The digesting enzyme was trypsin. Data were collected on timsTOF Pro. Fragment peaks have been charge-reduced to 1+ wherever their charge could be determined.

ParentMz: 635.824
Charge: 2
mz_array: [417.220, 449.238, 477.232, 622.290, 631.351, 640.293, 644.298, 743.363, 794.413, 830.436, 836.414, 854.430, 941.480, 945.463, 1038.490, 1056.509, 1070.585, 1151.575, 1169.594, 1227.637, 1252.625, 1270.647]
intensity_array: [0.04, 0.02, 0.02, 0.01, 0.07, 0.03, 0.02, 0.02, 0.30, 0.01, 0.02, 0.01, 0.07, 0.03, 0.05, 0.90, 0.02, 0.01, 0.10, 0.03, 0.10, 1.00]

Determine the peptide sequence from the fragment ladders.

The precursor appears at m/z 635.824 with charge 2+; its neutral mass is 1269.633 Da.

Here is the y series, read from the C-terminus and starting from water plus a proton (19.018):
y? 417.220: +398.202 = a stretch of undetermined residues
y? 631.351: +214.131 = a gap (could be L/I + T, in either order)
y? 794.413: +163.062 = Y
y? 941.480: +147.067 = F
y? 1056.509: +115.029 = D
y? 1169.594: +113.085 = L/I
Difference between MH+ and the last y ion: 101.05 = T

Beginning at a proton (1.007), read the b ions from the N-terminus:
b? 477.232: +476.225 = a stretch of undetermined residues
b? 640.293: +163.061 = Y
b? 854.430: +214.137 = a gap (could be L/I + T, in either order)
Delta mass, final b ion to full peptide (MH+ minus water): 398.20 = a stretch of undetermined residues

From these steps alone: TLDFY[214.137 Da][398.202 Da]. I and L are not distinguished.

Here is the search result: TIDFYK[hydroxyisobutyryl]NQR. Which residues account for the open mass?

Gap 214.137 -> K[hydroxyisobutyryl] (214.132)
Gap 398.202 -> NQR (398.203)
Total: 1269.635 Da calculated, 1269.633 Da from the precursor.

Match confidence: 0.90
Explained peaks: 417.220 y(3), 449.238 a(4), 477.232 b(4), 622.290 b(5)-H2O, 631.351 y(4), 640.293 b(5), 794.413 y(5), 836.414 b(6)-H2O, 854.430 b(6), 941.480 y(6), 1038.490 y(7)-H2O, 1056.509 y(7), 1151.575 y(8)-H2O, 1169.594 y(8), 1270.647 prec